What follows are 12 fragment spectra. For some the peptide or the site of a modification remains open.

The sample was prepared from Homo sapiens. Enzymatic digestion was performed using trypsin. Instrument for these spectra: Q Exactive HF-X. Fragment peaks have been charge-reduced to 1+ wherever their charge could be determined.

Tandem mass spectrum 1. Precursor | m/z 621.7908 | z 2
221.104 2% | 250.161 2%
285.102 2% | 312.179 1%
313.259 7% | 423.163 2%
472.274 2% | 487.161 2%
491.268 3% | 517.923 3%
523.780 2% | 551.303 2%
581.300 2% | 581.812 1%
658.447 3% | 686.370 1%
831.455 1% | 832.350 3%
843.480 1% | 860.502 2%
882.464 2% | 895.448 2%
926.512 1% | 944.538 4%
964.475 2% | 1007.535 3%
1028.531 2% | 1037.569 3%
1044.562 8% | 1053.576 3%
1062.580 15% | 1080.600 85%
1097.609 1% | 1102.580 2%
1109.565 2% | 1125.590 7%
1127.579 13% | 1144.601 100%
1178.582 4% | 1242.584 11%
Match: HM(+15.99)SDNR(+6.02)K(+4.03)S(+79.97)R(+6.02)
P(correct): 90%
Peak labels: b2-CH4SO (221.104); y2-H3PO4 (250.161); b2 (285.102); b4-CH4SO (423.163); b4 (487.161); y5-H3PO4 (658.447); y7-H3PO4 (860.502); b7 (895.448); b8-H3PO4 (964.475); y8-H3PO4 (1007.535)

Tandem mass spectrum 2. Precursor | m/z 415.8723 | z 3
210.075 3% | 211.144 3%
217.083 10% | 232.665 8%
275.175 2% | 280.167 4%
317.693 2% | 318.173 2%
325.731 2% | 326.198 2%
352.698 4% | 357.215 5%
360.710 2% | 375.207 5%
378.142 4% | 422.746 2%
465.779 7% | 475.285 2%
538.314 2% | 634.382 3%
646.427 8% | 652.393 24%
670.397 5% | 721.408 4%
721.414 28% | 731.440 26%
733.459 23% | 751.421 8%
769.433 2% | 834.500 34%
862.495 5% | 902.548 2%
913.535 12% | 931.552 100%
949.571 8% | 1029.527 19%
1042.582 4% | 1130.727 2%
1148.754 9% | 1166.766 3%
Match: SEPIS(+79.97)PPR(+6.02)DR(+6.02)
P(correct): 70%
Not ruled out: something unlisted (prob. 30%)
Peak labels: int. PI (211.144); b2 (217.083); y5-H2O++ (317.693); int. PR(+6.02)D (375.207); int. PIS(+79.97) (378.142); y4-NH3 (538.314); y5-H2O (634.382); y5 (652.393); y6-H3PO4 (721.414); y7-H3PO4 (834.500); y8-H3PO4 (931.552); y8 (1029.527)

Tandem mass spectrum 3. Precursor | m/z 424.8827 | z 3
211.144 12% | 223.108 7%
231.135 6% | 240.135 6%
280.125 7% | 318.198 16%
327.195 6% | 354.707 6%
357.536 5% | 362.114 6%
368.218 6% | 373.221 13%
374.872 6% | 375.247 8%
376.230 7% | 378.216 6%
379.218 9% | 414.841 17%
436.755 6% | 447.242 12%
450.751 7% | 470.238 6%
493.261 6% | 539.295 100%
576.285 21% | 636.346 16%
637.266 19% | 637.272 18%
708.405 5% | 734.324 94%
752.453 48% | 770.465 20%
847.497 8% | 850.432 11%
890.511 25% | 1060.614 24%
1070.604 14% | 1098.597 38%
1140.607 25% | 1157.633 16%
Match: NGLS(+79.97)LK(+4.03)EEHR(+6.02)
P(correct): 99%
Peak labels: y2 (318.198); y5++ (354.707); y3 (447.242); y4 (576.285); y5 (708.405); y7-H3PO4 (890.511); y9-H3PO4 (1060.614)

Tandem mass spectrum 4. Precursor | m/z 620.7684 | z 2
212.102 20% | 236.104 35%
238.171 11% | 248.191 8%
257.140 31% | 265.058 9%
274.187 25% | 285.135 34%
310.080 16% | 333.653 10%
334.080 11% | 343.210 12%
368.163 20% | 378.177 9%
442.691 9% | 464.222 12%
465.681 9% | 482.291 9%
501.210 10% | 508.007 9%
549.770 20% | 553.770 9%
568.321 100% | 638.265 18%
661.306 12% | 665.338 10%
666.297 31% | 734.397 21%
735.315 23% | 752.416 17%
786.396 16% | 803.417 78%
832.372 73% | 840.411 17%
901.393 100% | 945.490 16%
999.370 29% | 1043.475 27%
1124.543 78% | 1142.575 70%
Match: HFSEHPS(+79.97)TSK(+4.03)
P(correct): 25%
Not ruled out: HFSEHPST(+79.97)SK(+4.03) (prob. 15%); something unlisted (prob. 60%)
Positional isomers that this scan does not fully resolve.
Peak labels (best match): y2 (238.171); a2 (257.140); b2 (285.135); b6++ (368.163); b4 (501.210); b5 (638.265); b6 (735.315)

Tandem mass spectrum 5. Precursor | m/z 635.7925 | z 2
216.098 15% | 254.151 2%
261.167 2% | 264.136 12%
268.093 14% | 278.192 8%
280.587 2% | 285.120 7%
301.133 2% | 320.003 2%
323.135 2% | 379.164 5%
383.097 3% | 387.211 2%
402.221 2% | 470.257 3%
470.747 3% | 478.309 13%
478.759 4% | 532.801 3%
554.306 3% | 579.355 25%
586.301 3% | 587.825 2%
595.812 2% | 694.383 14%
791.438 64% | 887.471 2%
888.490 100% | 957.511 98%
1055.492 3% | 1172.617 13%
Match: NTS(+79.97)PTPDPTVR(+6.02)
P(correct): 65%
Not ruled out: something unlisted (prob. 35%)
Peak labels: b2 (216.098); b3-H3PO4 (285.120); b3 (383.097); y4 (478.309); y7 (791.438); y8 (888.490); y9-H3PO4 (957.511); y9 (1055.492)

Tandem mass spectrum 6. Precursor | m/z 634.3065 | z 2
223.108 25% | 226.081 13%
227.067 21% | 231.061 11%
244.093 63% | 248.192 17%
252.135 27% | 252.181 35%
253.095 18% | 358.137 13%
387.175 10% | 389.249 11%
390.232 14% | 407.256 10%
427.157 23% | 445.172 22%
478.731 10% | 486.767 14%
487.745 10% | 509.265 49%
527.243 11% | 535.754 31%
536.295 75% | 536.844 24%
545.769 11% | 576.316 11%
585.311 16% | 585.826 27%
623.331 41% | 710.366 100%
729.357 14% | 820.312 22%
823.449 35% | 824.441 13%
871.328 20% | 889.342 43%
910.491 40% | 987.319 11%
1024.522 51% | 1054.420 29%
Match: DQNSLSSEQQK(+4.03)
P(correct): 99%
Peak labels: b2-H2O (226.081); b2-NH3 (227.067); b2 (244.093); b3 (358.137); y3-H2O (389.249); y3-NH3 (390.232); y3 (407.256); b4-H2O (427.157); b4 (445.172); y4 (536.295); y5 (623.331); y6 (710.366); y7 (823.449); y8 (910.491); y9 (1024.522)

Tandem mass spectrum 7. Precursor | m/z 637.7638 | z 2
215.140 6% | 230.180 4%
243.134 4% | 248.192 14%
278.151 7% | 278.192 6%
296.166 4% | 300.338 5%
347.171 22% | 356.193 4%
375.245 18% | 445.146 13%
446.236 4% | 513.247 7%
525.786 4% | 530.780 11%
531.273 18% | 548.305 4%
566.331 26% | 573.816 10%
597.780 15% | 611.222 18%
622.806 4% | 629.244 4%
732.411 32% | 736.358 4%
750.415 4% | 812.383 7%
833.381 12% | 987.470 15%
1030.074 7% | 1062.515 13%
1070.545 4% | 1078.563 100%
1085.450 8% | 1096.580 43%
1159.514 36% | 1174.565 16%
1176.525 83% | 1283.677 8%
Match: no peptide assigned

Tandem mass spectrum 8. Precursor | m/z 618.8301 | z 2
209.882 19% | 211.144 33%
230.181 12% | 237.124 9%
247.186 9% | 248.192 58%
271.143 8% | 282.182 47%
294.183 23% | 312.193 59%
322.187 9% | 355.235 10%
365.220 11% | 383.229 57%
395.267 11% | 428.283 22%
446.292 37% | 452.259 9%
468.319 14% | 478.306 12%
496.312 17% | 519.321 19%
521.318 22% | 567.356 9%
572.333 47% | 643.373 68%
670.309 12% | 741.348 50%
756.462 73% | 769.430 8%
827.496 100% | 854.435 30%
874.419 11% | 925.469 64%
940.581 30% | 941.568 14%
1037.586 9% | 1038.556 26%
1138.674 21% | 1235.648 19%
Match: TPLALAGS(+79.97)PTPK(+4.03)
P(correct): 98%
Peak labels: int. PL (211.144); y2-H2O (230.181); y2 (248.192); int. PLA (282.182); b3-H2O (294.183); b3 (312.193); y7-H3PO4++ (322.187); a4 (355.235); b4-H2O (365.220); b4 (383.229); int. PLAL (395.267); y4-H2O (428.283); y4 (446.292); a5 (468.319); b5-H2O (478.306); b5 (496.312); y11-H3PO4++ (519.321); b6 (567.356); y6-H3PO4 (572.333); y7-H3PO4 (643.373); y6 (670.309); y7 (741.348); y8-H3PO4 (756.462); y9-H3PO4 (827.496); y8 (854.435); y9 (925.469); y10-H3PO4 (940.581); y10 (1038.556)

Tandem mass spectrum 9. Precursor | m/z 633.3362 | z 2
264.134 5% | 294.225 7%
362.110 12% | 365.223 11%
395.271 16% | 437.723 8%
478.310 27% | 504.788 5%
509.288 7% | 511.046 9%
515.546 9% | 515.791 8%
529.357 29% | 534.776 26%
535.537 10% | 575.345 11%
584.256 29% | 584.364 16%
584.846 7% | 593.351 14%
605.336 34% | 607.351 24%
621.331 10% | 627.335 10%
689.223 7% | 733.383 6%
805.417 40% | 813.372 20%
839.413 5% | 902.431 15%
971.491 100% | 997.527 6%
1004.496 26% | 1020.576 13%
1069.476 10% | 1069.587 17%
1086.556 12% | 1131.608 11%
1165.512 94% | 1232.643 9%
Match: LDR(+6.02)EGIT(+79.97)TIR(+6.02)
P(correct): 60%
Not ruled out: something unlisted (prob. 40%)
Peak labels: y2 (294.225); y3 (395.271); y4-H3PO4 (478.310)

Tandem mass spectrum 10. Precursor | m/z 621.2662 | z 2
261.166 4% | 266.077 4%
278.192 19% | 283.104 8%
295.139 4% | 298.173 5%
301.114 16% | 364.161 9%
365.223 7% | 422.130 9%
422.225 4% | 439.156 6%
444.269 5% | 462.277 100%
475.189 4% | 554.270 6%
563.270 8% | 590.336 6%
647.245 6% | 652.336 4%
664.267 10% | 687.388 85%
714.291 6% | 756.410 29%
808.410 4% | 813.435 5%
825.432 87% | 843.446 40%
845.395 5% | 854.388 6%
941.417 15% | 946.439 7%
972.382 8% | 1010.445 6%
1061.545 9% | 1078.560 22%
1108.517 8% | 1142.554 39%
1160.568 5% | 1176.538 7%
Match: DGQSS(+79.97)PQPSPR(+6.02)
P(correct): 99%
Peak labels: y2-NH3 (261.166); y2 (278.192); b3-H2O (283.104); b3 (301.114); y3 (365.223); y8-H3PO4++ (422.225); y4-H2O (444.269); y4 (462.277); y5 (590.336); y6 (687.388); y7-H3PO4 (756.410); y8-H3PO4 (843.446); y7 (854.388); y8 (941.417)

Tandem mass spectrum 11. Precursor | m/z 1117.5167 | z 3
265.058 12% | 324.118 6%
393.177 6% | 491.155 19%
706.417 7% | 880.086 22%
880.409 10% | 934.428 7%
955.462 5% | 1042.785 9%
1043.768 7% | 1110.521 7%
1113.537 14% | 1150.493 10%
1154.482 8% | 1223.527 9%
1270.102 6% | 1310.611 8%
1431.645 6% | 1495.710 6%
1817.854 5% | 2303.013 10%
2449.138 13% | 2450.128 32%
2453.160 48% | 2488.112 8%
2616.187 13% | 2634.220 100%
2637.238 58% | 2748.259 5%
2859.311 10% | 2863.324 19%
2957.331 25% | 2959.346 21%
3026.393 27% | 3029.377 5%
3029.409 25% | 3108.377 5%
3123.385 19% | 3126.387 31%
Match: LLPS(+79.97)PEPSPEGSYVGQHSQGLGGHYADSYLK
P(correct): 55%
Not ruled out: something unlisted (prob. 45%)
Peak labels: int. PS(+79.97)PE (491.155); y10 (1110.521); y14 (1495.710); y17 (1817.854); y23 (2450.128); y25-H2O (2616.187); y25 (2634.220); y29-H3PO4 (3026.393)

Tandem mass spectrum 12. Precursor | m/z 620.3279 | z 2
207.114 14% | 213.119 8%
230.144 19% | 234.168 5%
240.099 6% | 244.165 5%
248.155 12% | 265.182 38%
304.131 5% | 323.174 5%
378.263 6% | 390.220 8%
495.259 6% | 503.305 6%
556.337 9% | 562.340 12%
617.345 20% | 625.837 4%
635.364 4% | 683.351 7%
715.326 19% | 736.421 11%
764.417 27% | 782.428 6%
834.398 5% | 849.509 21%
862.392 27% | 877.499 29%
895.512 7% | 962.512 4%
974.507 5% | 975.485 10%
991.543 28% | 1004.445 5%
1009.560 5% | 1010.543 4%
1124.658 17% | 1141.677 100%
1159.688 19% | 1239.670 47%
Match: R(+6.02)ASS(+79.97)LNFLNK(+4.03)
P(correct): 60%
Not ruled out: R(+6.02)AS(+79.97)SLNFLNK(+4.03) (prob. 40%)
Positional isomers that this scan does not fully resolve.
Peak labels (best match): b2 (234.168); y2-NH3 (248.155); y2 (265.182); y3 (378.263); b4-H3PO4 (390.220); b5-H3PO4 (503.305); b6-H3PO4 (617.345); b6 (715.326); b7-H3PO4 (764.417); a7 (834.398); b7 (862.392); b8-H3PO4 (877.499); b8 (975.485); b9-H3PO4 (991.543)